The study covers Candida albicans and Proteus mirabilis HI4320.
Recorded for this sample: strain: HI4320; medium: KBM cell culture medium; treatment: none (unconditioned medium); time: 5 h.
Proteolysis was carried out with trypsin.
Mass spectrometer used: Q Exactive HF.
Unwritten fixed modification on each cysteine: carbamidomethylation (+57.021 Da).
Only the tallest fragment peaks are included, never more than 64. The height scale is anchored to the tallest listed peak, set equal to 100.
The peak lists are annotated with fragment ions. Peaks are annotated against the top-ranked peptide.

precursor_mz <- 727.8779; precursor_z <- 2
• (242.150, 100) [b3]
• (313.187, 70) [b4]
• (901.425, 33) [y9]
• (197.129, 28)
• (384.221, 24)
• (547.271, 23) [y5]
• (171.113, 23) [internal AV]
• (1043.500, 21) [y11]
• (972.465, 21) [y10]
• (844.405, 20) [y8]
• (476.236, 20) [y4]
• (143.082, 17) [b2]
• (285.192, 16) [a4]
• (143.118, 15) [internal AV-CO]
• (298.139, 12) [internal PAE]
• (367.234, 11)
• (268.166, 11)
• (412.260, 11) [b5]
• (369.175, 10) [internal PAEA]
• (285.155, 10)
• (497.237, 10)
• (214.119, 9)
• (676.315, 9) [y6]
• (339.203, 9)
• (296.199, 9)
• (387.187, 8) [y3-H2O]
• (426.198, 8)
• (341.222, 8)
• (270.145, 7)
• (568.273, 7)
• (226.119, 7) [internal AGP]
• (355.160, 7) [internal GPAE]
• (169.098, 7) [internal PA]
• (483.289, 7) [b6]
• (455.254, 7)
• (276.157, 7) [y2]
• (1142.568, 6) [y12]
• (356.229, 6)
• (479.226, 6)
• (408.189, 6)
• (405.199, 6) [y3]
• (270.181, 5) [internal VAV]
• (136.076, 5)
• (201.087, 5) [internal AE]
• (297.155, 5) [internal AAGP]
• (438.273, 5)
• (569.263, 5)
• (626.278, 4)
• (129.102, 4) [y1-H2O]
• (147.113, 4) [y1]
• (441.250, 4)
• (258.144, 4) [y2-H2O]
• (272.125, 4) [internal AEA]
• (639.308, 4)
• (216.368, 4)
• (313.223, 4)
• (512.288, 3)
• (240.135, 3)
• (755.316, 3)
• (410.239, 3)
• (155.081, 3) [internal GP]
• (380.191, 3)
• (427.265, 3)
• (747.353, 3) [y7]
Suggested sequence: AAVAVAAGPAEAAEEK
Certainty: 99%
Molecular formula: C62H103N17O23; Calculated mass: 1453.7413 Da; Backbone bonds with an ion: 14 of 15; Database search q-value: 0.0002; Protein's organism: Proteus mirabilis; Peptide ends: one end was not made by the enzyme